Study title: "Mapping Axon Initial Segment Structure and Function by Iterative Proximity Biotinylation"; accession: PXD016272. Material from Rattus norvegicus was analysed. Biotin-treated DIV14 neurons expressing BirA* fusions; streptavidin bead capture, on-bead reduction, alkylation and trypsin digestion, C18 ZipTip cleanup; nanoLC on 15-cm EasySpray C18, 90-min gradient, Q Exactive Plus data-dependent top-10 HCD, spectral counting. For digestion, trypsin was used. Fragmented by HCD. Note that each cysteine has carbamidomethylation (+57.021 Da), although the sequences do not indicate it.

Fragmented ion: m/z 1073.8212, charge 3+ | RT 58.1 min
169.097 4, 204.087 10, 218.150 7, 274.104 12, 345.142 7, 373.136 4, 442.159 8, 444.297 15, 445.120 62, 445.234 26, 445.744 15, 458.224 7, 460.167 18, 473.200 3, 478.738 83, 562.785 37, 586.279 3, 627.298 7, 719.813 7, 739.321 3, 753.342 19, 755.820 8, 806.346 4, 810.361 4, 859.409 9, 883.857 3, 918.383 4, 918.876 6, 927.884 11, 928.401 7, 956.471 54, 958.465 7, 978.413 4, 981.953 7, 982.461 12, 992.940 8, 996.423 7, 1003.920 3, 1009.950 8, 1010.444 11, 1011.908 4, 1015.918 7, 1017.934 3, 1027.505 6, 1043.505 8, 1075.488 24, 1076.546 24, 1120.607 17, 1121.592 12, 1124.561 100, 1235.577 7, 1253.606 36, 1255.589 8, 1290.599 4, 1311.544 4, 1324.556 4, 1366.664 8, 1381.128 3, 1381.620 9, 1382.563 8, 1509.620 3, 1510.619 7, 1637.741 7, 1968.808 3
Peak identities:
* 218.150 = y2
* 859.409 = y8
* 956.471 = y9
* 478.738 = y9++
* 1027.505 = y10
* 1124.561 = y11
* 562.785 = y11++
* 1253.606 = y12
* 627.298 = y12++
* 1366.664 = y13
* 373.136 = b4
* 460.167 = b5
* 753.342 = b8
* 1509.620 = b17
* 1235.577 = y12-H2O
* 982.461 = y21-NH3++
* 442.159 = b5-H2O
* 978.413 = b11-NH3
* 345.142 = a4
* 169.097 = internal-PA
* 274.104 = internal-GES
Candidate: GEGESPPVNGADEAAGATGDAIEPAPPSQEAEAK (prob. 90%)
Modified residues: none
Chemical formula: C133H207N37O56
Theoretical neutral mass: 3218.4487 Da
Bonds covered: 11 of 33
Source protein: MARCKS-related protein (Marcksl1, Q9EPH2)
Species: Rattus norvegicus